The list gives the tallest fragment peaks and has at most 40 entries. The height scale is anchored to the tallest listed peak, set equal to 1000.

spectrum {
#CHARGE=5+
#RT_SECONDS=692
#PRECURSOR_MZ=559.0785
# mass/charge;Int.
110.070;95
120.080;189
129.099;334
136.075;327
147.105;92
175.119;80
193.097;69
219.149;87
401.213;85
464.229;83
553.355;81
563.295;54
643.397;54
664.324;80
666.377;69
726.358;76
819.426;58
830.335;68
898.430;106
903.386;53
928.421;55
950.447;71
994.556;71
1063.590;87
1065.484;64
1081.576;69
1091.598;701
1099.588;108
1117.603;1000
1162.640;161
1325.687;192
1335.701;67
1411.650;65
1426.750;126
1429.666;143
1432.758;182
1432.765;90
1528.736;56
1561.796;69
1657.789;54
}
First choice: VKDPETGM[Oxidation]TYQVTYAPSLQHKPER
Confidence in the match: high, 90%
Modified residues: oxidation on M8
Molecular formula: C122H191N33O40S
Error: -3.1 ppm
Explained intensity: 35%
Neutral mass: 2790.356 Da
Order not fixed by the main ion series: V1-V12, S17-Q19, H20-K21, P22-E23
Fragment annotation:
immonium H	110.070
immonium Y	136.075
y1	175.119
y3	401.213
internal PSLQH	563.295
y5	666.377
y8	994.556
y9	1091.598
y10	1162.640
y11	1325.687
y12	1426.750

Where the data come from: Protein cleavage by trypsin.